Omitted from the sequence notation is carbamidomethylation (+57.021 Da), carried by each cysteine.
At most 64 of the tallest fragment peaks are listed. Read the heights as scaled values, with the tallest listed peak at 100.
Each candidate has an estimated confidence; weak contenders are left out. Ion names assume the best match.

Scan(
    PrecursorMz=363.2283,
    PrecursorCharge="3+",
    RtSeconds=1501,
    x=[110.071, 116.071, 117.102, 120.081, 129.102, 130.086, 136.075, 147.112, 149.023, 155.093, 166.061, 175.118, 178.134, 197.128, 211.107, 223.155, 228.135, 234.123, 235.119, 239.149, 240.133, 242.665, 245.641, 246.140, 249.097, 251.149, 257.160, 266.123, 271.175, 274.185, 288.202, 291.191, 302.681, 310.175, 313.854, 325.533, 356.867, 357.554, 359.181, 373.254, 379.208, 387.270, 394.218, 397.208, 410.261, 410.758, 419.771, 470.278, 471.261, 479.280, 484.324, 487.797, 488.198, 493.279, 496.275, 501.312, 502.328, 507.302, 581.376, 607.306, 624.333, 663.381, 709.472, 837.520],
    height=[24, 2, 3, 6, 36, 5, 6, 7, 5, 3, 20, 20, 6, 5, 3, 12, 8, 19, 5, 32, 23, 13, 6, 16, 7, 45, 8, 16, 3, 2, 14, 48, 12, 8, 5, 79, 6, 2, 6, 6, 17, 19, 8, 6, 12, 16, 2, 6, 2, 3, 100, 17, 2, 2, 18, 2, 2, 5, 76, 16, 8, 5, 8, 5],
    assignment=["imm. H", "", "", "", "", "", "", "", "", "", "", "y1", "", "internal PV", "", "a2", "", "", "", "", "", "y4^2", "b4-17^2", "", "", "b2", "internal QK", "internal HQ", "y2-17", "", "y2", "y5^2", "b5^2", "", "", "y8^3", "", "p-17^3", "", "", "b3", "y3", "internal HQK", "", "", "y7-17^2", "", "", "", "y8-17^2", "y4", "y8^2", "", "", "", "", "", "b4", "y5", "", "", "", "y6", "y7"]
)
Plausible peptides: {"LHQKPPVLR": "99%"}
Mods: none; Calculated mass: 1086.6662 Da; Share of listed intensity explained: 64%; Protein match: A disintegrin and metalloproteinase with thrombospondin motifs 18 (ADAMTS18, Q8TE60); Measured neutral mass: 1086.663 Da

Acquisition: The biological source of the sample is Homo sapiens. Note that fragmentation was by HCD.